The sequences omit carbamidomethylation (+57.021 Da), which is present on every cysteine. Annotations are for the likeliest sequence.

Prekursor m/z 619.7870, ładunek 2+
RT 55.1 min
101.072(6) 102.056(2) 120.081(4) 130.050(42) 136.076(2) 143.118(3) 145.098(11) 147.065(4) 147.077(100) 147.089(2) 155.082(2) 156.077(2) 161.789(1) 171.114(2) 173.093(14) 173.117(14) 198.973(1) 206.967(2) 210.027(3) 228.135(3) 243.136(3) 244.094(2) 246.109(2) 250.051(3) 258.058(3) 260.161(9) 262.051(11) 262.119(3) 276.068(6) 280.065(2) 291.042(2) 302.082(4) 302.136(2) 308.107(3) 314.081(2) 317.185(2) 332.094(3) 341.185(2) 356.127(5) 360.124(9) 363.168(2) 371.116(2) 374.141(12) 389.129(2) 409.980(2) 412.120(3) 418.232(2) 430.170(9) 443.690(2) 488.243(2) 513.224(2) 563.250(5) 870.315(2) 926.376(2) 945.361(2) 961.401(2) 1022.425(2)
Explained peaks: y1 at 147.077 | y2 at 260.161 | y3 at 317.185 | y4 at 418.232 | b2 at 173.093 | b3 at 302.136 | b5 at 563.250 | y1-NH3 at 130.050 | y2-NH3 at 243.136 | y5-NH3 at 488.243 | b2-H2O at 155.082 | b10-H2O at 961.401 | a2 at 145.098 | internal-GL-CO at 143.118 | internal-GL at 171.114 | internal-EN at 244.094 | internal-STG at 246.109 | internal-NF at 262.119 | immonium Q at 101.072 | immonium E at 102.056 | immonium F at 120.081
Match: TAENFGNSTGLQ 99%
PTMs: none
Molecular formula: C51H79N15O21
Monoisotopic mass: 1237.5575 Da
Intensity explained: 62%
Cleavages seen: 7 of 11
Observed mass: 1237.559 Da
Peptide ends: one end was not made by the enzyme
Stretches of unproven order: T1-A2, N4-F5, G6-S8

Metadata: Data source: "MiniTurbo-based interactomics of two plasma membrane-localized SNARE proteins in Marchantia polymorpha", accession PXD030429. Sample organism: Marchantia polymorpha. Proteolysis: trypsin. Acquisition: HCD on Q Exactive.